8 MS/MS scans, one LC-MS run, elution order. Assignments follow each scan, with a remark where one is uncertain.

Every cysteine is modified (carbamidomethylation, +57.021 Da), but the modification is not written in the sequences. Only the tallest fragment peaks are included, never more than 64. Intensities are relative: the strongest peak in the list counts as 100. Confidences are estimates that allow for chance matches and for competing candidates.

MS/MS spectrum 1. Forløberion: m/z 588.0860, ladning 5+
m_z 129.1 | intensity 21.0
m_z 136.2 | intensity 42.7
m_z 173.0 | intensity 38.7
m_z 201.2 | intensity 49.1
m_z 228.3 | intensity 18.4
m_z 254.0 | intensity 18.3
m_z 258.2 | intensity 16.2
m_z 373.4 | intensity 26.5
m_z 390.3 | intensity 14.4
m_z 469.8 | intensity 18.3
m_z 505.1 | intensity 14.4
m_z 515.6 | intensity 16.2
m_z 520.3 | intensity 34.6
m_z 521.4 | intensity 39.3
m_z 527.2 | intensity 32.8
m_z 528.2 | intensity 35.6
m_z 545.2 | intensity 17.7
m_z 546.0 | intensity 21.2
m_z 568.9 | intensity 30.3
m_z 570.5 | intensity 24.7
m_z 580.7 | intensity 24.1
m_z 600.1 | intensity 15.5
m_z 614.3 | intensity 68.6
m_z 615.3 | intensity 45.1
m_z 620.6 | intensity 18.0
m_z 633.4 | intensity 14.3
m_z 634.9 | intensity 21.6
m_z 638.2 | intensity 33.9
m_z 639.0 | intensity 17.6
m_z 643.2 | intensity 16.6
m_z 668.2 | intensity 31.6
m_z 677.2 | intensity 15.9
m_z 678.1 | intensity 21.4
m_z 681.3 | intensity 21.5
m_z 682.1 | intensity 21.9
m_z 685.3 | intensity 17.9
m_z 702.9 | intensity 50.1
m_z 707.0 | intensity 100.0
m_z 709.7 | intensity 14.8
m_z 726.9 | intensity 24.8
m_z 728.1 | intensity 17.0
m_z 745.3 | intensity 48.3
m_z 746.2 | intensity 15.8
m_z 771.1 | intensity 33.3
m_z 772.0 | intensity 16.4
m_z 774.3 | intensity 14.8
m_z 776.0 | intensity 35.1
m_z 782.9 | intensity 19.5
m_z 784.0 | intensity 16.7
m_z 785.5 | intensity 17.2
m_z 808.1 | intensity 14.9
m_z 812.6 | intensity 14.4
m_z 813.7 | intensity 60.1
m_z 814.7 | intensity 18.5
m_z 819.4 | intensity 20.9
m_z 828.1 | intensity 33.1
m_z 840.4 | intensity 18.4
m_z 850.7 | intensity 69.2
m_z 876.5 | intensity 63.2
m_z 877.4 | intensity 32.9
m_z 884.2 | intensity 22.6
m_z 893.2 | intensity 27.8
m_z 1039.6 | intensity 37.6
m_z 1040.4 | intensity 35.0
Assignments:
390.3 → y4
527.2 → y5
614.3 → y6
745.3 → y7
373.4 → y7²⁺
876.5 → y8
1039.6 → y9
520.3 → y9²⁺
620.6 → y11²⁺
726.9 → y13²⁺
570.5 → y15³⁺
813.7 → y22³⁺
201.2 → b2
893.2 → b17²⁺
228.3 → y2-H2O
173.0 → a2
136.2 → immonium Y
746.2 → y7 isotope
877.4 → y8 isotope
Leading candidate: ISAVQKDENGADKQVNSIYMMSHSGAR - 99%
Error: +0.7 ppm
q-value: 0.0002
Source protein: DNA-directed RNA polymerase subunit beta' (rpoC, A9W8N9)
Protein's organism: Methylorubrum extorquens

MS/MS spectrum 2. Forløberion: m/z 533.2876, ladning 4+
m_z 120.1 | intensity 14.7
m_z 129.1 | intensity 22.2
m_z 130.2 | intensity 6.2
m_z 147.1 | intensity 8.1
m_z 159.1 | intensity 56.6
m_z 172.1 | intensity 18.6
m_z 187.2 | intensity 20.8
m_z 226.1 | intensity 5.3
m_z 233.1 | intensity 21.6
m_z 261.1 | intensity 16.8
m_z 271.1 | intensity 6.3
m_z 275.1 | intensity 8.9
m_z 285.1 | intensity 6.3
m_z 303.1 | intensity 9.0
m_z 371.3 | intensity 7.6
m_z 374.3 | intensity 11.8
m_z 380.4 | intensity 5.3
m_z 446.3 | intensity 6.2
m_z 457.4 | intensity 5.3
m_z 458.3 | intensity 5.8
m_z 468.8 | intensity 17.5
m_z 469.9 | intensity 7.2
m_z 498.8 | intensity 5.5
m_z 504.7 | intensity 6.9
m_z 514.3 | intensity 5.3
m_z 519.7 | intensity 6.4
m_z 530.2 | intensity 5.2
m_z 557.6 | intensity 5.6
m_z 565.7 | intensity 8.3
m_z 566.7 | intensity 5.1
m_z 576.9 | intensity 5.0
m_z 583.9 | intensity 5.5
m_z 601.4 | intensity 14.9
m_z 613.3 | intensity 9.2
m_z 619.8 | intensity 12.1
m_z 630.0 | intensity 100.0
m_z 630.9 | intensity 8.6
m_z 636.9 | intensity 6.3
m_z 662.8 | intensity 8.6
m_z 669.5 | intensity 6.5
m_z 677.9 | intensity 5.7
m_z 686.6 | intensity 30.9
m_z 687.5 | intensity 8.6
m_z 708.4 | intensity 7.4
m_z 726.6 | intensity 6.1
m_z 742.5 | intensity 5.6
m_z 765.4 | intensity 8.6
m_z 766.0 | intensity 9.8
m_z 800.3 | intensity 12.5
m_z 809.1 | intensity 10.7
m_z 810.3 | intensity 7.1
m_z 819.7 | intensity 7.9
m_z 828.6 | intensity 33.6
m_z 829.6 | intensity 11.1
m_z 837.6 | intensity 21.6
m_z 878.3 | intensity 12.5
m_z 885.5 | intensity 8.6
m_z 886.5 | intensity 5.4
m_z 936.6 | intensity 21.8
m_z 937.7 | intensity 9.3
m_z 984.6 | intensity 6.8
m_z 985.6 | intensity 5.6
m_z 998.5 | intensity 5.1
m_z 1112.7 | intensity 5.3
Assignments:
147.1 → y1
275.1 → y2
374.3 → y3
565.7 → y9²⁺
686.6 → y12²⁺
765.4 → y14²⁺
809.1 → y15²⁺
837.6 → y16²⁺
187.2 → b2
457.4 → b5
514.3 → b6
129.1 → y1-H2O
1112.7 → y9-H2O
828.6 → y16-H2O²⁺
226.1 → b3-H2O
583.9 → b14-H2O²⁺
601.4 → b7 or y10²⁺
630.0 → y11²⁺ or y18³⁺
159.1 → immonium W
Leading candidate: SVGNVGSGTLGAALDRWDVKK - 99%
Error: -0.8 ppm
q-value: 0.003
Source protein: Dihydroxy-acid dehydratase (ilvD, B7KQH7)
Protein's organism: Methylorubrum extorquens

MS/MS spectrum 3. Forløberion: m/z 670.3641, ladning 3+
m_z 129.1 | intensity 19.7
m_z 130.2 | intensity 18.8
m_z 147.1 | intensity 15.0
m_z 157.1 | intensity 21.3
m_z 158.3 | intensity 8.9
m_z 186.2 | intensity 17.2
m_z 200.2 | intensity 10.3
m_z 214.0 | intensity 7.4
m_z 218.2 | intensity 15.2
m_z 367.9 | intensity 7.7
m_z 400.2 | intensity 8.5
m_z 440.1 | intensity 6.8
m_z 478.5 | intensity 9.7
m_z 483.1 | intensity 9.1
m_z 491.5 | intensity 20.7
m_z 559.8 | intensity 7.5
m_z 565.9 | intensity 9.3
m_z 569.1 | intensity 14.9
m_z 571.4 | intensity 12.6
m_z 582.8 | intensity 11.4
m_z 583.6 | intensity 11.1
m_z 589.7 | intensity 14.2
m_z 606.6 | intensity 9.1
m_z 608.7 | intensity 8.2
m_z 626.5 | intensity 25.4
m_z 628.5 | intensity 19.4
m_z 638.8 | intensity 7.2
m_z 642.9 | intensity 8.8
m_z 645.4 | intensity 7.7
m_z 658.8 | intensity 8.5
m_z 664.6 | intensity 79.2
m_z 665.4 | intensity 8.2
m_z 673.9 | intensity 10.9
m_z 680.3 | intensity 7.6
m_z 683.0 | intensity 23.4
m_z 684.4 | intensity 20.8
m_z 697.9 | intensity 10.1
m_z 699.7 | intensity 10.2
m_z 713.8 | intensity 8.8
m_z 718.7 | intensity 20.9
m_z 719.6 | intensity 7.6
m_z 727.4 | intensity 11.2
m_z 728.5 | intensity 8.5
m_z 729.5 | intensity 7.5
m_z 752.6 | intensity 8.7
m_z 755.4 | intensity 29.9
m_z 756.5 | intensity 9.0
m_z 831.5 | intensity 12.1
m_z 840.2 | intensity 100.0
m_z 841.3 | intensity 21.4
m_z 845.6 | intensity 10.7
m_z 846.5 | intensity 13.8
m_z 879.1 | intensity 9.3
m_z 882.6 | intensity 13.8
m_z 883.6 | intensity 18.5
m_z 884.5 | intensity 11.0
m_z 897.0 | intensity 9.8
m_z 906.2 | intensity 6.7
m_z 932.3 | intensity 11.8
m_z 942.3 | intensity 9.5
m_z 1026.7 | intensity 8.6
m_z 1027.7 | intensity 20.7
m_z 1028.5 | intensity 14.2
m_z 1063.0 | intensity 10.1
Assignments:
147.1 → y1
218.2 → y2
645.4 → y6
845.6 → y8
606.6 → y11²⁺
214.0 → b2
440.1 → b4
571.4 → b5
628.5 → b6
727.4 → b7
1027.7 → b10
582.8 → b11²⁺
626.5 → b12²⁺
718.7 → b14²⁺
840.2 → b16²⁺
932.3 → b18²⁺
200.2 → y2-H2O
186.2 → a2
129.1 → a1 or y1-H2O
664.6 → precursor-H2O³⁺
1028.5 → b10 isotope
Leading candidate: RGLIMGVANDHSIAWGIAK - 99%
Error: +1.4 ppm
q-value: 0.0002
Source protein: Enoyl-[acyl-carrier-protein] reductase [NADH] (fabI, A0A1S1PBD6)
Protein's organism: Methylorubrum extorquens

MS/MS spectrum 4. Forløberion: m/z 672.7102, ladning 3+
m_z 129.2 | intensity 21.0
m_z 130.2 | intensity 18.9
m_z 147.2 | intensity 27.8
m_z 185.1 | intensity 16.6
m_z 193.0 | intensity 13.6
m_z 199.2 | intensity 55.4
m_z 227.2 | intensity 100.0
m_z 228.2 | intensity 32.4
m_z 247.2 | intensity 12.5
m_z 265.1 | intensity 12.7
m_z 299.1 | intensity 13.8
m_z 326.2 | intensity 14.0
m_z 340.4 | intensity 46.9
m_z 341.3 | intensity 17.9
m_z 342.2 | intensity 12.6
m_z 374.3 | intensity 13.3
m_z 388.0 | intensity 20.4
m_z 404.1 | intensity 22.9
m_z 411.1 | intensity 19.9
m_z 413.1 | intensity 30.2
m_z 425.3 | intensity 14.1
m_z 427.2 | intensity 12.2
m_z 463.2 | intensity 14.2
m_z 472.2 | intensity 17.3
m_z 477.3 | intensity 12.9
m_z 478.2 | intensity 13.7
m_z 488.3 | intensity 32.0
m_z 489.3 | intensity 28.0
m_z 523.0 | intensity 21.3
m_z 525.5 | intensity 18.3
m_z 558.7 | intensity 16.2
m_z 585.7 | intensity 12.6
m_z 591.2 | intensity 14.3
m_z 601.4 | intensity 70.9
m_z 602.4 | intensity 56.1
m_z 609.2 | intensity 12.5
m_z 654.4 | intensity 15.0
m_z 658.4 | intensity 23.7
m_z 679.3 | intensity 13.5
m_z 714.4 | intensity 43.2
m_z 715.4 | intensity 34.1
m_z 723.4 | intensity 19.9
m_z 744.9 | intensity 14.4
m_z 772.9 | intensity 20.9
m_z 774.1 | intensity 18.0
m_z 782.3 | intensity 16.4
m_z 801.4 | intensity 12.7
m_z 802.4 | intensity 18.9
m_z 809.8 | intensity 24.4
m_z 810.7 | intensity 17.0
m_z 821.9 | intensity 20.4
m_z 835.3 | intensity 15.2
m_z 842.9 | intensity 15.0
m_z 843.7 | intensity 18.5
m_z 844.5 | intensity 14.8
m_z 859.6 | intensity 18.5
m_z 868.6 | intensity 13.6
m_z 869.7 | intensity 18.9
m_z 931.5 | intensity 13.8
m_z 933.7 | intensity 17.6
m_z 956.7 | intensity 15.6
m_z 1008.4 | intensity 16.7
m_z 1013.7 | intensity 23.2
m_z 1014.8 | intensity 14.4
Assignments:
147.2 → y1
374.3 → y3
488.3 → y4
601.4 → y5
714.4 → y6
679.3 → y12²⁺
227.2 → b2
340.4 → b3
821.9 → b15²⁺
129.2 → y1-H2O
199.2 → a2
Leading candidate: LLLVGYESGNQQILNNIK - 99%
Error: +1.8 ppm
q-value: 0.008
Source protein: Hopanoid biosynthesis associated radical SAM protein HpnJ (hpnJ, A0A1S1P5S0)
Protein's organism: Methylorubrum extorquens

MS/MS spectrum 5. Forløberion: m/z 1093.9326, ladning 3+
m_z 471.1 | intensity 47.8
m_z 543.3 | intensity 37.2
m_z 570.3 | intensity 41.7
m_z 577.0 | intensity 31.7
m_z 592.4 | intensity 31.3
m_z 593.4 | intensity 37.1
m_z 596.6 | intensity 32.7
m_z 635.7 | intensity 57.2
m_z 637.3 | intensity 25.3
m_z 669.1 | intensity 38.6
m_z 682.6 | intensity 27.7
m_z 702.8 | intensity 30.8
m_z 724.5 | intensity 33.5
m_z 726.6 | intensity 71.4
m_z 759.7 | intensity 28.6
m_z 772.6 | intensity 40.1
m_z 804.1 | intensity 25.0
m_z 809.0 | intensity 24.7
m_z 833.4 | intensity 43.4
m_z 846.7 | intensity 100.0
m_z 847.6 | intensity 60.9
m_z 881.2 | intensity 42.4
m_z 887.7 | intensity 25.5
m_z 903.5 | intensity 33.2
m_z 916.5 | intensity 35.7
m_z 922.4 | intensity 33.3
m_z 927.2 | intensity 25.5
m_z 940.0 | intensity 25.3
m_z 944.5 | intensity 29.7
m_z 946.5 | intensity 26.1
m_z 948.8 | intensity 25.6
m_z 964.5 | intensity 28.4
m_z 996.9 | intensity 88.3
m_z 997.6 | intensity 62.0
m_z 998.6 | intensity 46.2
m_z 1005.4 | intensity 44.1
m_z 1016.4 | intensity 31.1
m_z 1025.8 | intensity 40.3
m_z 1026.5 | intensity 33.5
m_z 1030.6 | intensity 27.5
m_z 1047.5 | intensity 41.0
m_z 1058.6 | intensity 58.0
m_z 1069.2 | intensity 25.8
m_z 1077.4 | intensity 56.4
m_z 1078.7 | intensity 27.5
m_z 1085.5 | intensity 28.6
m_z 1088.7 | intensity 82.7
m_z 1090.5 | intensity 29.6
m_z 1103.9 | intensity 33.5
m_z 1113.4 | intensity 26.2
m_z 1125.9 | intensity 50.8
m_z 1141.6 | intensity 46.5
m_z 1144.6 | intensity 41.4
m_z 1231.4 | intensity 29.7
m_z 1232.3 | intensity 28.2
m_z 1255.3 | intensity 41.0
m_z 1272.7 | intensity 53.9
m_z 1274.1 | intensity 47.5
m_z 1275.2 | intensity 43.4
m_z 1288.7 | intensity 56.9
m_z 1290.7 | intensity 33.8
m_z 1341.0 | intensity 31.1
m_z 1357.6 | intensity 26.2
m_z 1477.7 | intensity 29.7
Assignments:
887.7 → y8
1144.6 → y11
1288.7 → y13
577.0 → b11²⁺
669.1 → b13²⁺
726.6 → b14²⁺
903.5 → b17²⁺
996.9 → b19²⁺
1290.7 → b26²⁺
772.6 → y7 or b7
Leading candidate: IASESKRPGLILADIQLADGSSGLDAVNDLLK - 90%
Error: +1.2 ppm
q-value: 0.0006
Source protein: Regulatory protein PhyR (phyR, A0A1S1P885)
Protein's organism: Methylorubrum extorquens

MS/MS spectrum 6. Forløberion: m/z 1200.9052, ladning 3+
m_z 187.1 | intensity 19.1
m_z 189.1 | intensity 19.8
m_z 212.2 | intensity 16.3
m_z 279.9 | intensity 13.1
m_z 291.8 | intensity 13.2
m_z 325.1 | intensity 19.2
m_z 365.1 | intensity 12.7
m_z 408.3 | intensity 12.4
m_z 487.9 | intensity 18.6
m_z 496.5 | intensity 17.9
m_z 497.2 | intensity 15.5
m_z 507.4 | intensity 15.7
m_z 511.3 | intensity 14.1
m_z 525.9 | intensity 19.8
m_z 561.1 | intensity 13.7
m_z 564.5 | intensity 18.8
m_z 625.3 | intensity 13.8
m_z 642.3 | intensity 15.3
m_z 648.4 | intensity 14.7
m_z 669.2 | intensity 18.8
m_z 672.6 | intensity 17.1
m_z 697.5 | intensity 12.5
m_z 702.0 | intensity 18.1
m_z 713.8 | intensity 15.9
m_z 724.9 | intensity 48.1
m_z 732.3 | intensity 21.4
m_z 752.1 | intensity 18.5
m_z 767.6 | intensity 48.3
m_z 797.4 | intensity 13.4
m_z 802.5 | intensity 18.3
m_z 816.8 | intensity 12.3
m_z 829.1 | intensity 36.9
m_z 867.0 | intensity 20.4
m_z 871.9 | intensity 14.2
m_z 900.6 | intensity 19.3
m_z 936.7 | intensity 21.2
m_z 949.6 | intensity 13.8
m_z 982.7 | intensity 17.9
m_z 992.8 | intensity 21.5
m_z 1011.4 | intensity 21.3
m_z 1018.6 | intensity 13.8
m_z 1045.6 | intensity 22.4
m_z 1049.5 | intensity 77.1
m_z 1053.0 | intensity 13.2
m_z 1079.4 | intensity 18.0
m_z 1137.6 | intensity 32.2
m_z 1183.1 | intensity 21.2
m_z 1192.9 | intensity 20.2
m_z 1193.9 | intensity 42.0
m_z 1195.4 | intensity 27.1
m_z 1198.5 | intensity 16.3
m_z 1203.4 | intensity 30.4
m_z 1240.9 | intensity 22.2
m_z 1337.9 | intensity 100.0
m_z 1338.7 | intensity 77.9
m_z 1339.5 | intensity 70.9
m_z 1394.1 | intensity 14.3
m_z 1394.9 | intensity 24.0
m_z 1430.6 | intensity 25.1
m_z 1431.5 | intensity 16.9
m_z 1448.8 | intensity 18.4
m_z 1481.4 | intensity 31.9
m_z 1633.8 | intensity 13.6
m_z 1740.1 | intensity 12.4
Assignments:
1049.5 → y9
1633.8 → y15
1337.9 → y25²⁺
1394.1 → y26²⁺
189.1 → b2
642.3 → b6
1430.6 → y13-NH3
1018.6 → y19-H2O²⁺
511.3 → b5-H2O
625.3 → b6-NH3
797.4 → b8-NH3
1431.5 → y13-NH3 isotope
Leading candidate: MGEPNLTALPVSSYSATFTVSPEGDGSKVEWMGR - 60%

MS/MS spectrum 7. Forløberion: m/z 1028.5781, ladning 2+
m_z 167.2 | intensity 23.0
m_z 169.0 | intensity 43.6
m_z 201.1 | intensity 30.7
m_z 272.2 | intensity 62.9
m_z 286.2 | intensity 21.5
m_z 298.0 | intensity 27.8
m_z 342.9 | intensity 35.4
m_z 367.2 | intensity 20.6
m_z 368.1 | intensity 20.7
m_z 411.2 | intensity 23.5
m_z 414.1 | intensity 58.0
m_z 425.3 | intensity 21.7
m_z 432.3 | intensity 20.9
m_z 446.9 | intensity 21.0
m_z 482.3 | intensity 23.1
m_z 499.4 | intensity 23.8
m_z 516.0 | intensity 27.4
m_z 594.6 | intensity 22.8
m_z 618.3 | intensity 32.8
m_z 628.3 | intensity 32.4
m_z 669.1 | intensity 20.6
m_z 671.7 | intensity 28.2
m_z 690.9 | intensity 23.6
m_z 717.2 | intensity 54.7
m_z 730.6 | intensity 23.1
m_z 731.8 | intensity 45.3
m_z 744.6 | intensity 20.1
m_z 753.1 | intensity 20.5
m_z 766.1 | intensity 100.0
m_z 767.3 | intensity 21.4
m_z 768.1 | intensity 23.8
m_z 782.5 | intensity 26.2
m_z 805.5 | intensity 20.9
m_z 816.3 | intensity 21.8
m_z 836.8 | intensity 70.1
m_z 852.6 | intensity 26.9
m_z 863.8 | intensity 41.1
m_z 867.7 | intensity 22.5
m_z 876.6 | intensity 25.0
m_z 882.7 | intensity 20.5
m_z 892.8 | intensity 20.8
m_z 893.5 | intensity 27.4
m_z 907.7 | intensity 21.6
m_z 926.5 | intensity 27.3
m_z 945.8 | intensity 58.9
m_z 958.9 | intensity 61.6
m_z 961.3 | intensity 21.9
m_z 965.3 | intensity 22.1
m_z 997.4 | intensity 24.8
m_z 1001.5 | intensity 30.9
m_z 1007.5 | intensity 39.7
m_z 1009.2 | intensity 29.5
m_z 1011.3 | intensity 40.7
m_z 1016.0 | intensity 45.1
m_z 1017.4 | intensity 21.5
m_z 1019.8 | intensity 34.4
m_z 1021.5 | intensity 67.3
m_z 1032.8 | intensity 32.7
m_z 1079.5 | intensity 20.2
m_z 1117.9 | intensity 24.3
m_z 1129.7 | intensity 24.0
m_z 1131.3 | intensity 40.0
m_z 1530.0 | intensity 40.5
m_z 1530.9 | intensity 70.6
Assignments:
805.5 → y7
1032.8 → y9
717.2 → y13²⁺
1530.0 → y14
836.8 → y16²⁺
201.1 → b2
272.2 → b3
367.2 → b4-H2O
499.4 → a6
1019.8 → precursor-H2O²⁺
Leading candidate: AEAIAAPTLDAVKDIVGFVR - 90%
Error: +2.5 ppm
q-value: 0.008
Source protein: Tryptophan--tRNA ligase (trpS, Q8RP97)
Protein's organism: Methylorubrum extorquens

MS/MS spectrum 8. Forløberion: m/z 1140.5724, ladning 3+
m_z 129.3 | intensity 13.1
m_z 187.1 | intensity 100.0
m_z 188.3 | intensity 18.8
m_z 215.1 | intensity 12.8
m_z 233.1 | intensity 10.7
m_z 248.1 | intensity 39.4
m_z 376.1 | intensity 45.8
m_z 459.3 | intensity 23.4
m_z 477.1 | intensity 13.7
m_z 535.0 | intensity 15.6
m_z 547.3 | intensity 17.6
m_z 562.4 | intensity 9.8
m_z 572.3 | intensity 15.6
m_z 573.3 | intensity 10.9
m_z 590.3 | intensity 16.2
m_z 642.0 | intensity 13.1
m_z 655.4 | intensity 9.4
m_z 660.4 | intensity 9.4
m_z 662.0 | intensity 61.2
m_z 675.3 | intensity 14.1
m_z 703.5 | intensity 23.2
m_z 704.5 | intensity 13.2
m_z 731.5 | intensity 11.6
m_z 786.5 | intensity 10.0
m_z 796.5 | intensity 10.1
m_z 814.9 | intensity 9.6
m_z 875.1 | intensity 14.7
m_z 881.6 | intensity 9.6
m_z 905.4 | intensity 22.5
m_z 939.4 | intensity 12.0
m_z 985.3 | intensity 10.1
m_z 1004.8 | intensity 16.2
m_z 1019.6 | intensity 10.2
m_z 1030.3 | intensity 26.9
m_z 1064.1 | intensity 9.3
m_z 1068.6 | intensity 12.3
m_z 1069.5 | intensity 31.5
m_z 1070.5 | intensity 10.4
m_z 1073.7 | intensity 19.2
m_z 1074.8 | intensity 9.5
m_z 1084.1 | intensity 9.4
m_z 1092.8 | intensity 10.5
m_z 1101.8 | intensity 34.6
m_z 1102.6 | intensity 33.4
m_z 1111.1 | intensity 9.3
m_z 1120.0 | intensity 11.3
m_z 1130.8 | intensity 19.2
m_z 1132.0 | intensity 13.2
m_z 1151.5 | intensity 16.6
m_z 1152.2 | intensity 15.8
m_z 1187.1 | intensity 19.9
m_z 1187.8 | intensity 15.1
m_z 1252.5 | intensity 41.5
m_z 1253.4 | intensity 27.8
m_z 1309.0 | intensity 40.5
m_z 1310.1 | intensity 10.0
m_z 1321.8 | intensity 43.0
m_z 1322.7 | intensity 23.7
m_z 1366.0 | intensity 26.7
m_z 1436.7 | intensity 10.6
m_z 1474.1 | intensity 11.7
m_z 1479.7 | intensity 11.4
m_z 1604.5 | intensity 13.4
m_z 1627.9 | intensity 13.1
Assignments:
248.1 → y2
547.3 → y5
660.4 → y6
731.5 → y7
1068.6 → y10
535.0 → y10²⁺
1321.8 → y13
1479.7 → y15
1101.8 → y22²⁺
1151.5 → y23²⁺
1187.1 → y24²⁺
1252.5 → y25²⁺
1309.0 → y26²⁺
1069.5 → y31³⁺
215.1 → b2
590.3 → b5
1064.1 → y21-H2O²⁺
572.3 → b5-H2O
786.5 → b7-H2O
187.1 → a2
459.3 → y4-NH3 or b8²⁺
1322.7 → y13 isotope
Leading candidate: TIPYDTLIMAVGSTTNDFGTPGVAEHAIALDTK - 90%
Error: -0.4 ppm
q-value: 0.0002

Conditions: The sample derives from Methylorubrum extorquens PA1. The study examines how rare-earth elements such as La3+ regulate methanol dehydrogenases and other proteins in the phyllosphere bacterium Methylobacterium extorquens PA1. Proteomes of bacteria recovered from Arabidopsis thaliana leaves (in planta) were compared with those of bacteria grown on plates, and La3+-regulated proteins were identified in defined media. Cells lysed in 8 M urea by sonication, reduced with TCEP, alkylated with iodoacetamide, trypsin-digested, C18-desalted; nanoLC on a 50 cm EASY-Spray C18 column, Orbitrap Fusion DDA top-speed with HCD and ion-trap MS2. Sample details: strain: PA1; material: bacterial cells. Proteolytic enzyme: trypsin. Instrument: Orbitrap Fusion, HCD. Fragment masses are of low resolution, good to about 0.5 m/z.